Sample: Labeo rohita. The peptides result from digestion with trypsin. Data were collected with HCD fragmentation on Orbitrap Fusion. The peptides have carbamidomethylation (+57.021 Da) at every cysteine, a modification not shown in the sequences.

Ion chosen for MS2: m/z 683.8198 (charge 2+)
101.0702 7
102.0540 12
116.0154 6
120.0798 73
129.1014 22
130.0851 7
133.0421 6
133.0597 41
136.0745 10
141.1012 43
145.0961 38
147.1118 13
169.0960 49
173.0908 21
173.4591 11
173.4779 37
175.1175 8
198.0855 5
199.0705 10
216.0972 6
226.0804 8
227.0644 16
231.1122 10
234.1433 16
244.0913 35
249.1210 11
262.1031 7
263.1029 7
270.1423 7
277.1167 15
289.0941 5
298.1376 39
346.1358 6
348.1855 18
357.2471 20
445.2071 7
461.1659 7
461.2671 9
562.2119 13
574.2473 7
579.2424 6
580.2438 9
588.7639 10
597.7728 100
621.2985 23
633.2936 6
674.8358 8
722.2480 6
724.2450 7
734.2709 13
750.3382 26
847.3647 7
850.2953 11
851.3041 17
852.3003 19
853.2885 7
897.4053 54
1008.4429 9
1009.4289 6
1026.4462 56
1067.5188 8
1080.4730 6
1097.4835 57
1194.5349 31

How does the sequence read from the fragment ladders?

The precursor sits at m/z 683.8198 with charge 2+, so the neutral mass is 1365.625 Da.

y ladder, read from the C-terminal end, beginning with water plus a proton (19.018):
y1 147.1118: +128.0940 = K
y2 234.1433: +87.0315 = S
y3 348.1855: +114.0422 = N
y4 461.2671: +113.0816 = L/I
y5 621.2985: +160.0314 = C(+57.02)
y6 750.3382: +129.0397 = E
y7 897.4053: +147.0671 = F
y8 1026.4462: +129.0409 = E
y9 1097.4835: +71.0373 = A
y10 1194.5349: +97.0514 = P
Going from the last y ion to the whole peptide (MH+): 172.10 = possibly A + T (order not shown)

Here is the b series, read from the N-terminus and starting from a proton (1.007):
b2 173.0908: +172.0835 = possibly A + T (order not shown)
b3 270.1423: +97.0515 = P

That gives [172.0835]PAEFECLNSK; these steps do not settle the rest. Any L could be I.

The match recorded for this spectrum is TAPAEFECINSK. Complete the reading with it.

TA accounts for the 172.0835 gap (calc. 172.085).
Its calculated mass is 1365.623 Da, and the precursor gives 1365.625.

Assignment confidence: confident
Annotation:
597.7728 y10^2
120.0798 imm F
1097.4835 y9
1026.4462 y8
897.4053 y7
169.0960 int(AP)
141.1012 int(AP-CO)
298.1376 int(PAE)
145.0961 a2
1194.5349 y10
750.3382 y6
621.2985 y5
129.1014 y1-H2O
173.0908 b2
348.1855 y3
234.1433 y2
277.1167 int(EF)
147.1118 y1
734.2709 int(PAEFEC)
102.0540 imm E
249.1210 int(EF-CO)
588.7639 y10-H2O^2
461.2671 y4
1008.4429 y8-H2O
270.1423 b3
130.0851 y1-NH3
574.2473 int(PAEFE)
445.2071 int(PAEF)
1009.4289 y8-NH3
633.2936 y11^2
133.0421 imm C(cam)